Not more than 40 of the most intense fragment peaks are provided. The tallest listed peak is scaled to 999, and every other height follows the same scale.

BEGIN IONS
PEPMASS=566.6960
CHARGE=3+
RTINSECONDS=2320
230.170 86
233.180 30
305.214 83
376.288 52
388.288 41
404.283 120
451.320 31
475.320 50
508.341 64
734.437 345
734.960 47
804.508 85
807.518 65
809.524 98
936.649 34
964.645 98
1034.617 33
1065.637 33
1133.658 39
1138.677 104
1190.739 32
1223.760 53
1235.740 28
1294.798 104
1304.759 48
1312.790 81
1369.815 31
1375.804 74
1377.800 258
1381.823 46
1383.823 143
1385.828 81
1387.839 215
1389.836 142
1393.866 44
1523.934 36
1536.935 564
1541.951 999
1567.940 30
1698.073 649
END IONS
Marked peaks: 451.320 (y1) | 508.341 (y2) | 734.437 (y4) | 1223.760 (y6) | 1294.798 (y7) | 404.283 (b1) | 475.320 (b2) | 964.645 (b4) | 1190.739 (b6) | 376.288 (a1) | 936.649 (a4) | 1698.073 (parent) | 305.214 (whole tag)
Call: [+304.2071]-VAGK[+304.2071]PEGK[+304.2071]
Match probability: 99%
Mods: a TMTpro tag on the N-terminus, a TMTpro tag on K4 and a TMTpro tag on K8
Calculated monoisotopic mass: 1697.0657 Da
Matched intensity: 33%
Backbone bonds with an ion: 5 of 7
Measured neutral mass: 1697.066 Da

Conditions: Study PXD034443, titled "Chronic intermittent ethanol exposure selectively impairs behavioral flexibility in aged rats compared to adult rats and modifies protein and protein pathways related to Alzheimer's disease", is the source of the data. Organism of origin: Rattus norvegicus. Conditions of this sample: material: hippocampus; time: young adult (8 weeks old at start); tmt mix: ethanol gavage and water gavage rats; fraction: 12. Protease: trypsin. Data acquired on Q Exactive HF.